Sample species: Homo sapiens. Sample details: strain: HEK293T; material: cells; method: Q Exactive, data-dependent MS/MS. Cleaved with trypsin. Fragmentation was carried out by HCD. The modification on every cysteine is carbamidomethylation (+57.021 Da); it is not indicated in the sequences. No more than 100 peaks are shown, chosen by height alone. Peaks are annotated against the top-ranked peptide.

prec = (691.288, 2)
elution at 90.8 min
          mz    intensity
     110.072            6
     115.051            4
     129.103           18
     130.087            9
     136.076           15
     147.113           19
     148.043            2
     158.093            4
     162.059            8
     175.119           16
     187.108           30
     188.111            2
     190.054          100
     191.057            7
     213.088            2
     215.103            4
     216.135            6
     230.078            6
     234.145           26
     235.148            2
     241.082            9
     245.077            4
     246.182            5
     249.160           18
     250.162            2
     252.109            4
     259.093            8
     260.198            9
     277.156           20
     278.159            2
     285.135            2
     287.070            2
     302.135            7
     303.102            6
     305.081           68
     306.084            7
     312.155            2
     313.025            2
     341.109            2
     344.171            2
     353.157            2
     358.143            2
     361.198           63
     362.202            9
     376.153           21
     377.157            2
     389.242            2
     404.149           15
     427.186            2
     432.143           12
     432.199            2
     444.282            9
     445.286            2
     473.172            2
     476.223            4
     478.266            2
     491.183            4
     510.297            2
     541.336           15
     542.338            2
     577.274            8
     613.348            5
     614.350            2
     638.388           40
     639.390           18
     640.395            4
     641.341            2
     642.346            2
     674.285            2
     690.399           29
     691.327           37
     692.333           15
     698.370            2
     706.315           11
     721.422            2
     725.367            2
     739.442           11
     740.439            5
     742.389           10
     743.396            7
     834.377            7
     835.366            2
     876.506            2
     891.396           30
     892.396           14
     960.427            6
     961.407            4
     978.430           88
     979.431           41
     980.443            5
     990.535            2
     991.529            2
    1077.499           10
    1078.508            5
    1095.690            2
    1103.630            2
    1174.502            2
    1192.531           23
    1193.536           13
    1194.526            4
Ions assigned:
158.093 y1-NH3
162.059 a1
175.119 y1
187.108 internal VS
188.111 internal VS M+1
190.054 b1
191.057 b1 M+1
215.103 internal DV
241.082 b2-CH4SO
287.070 b2-H2O
302.135 internal DVS
305.081 b2
306.084 b2 M+1
344.171 y2-NH3
361.198 y2
362.202 y2 M+1
376.153 a3
377.157 a3 M+1
404.149 b3
427.186 b4-CH4SO
473.172 b4-H2O
476.223 y3
491.183 b4
577.274 y4
706.315 y5
834.377 y6
891.396 y7
892.396 y7 M+1
960.427 y8-H2O
961.407 y8-NH3
978.430 y8
979.431 y8 M+1
1077.499 y9
1078.508 y9 M+1
1192.531 y10
1193.536 y10 M+1
Likeliest peptide: (ac)-M(ox)DVSGQETDWR
Estimated confidence: almost certain
Modified residues: acetylation on the N-terminus and oxidation on M1 | Formula: C56H84N16O23S | Theoretical neutral mass: 1380.5616 Da | Share of listed intensity explained: 58% | From protein: Mediator of RNA polymerase II transcription subunit 15 (MED15, Q96RN5) | Position in protein: 1-11 | Organism: Homo sapiens | Precursor neutral mass: 1380.561 Da | Order not shown by the fragments: none
Probably mixed in: LYINHTPPPLSK/2 at m/z 690.39, with y1 147.113, y2 234.145, b2 277.156, y4 444.282, y5 541.336, y6 638.388, b5 641.341, b6 742.389, y9 990.535, y10 1103.630